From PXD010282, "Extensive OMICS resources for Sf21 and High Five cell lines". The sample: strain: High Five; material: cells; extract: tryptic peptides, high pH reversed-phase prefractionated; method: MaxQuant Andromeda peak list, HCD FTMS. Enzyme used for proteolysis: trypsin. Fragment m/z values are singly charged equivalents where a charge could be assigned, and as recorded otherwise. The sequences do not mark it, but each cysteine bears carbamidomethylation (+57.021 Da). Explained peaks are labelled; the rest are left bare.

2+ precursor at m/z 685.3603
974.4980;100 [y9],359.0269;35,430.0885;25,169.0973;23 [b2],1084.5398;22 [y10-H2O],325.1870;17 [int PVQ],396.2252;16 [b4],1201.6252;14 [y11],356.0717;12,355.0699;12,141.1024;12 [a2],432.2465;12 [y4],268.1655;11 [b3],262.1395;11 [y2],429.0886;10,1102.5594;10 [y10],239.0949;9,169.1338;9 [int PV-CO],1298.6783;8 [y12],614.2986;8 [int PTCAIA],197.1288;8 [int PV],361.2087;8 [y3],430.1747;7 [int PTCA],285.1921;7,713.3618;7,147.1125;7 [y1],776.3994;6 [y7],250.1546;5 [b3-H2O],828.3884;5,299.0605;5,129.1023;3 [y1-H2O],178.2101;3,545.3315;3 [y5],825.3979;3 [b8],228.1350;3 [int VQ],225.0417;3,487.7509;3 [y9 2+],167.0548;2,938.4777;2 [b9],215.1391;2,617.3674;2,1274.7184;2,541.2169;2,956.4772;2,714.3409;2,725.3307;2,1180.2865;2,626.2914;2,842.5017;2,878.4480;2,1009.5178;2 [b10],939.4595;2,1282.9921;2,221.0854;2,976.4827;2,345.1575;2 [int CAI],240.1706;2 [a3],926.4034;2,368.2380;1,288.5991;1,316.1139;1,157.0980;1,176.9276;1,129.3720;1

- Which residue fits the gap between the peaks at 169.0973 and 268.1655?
  The residue mass of valine (V) is 99.0684, which matches the gap of 99.0682.

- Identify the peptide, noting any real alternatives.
  * APVQPTCAIAVDK, confident

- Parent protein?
  Protein PRRC2C-like (LOC113493000, A0A7E5VE28, Trichoplusia ni), residues 1446 to 1458.

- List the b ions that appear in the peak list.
  b2, b3, b4, b8, b9 and b10.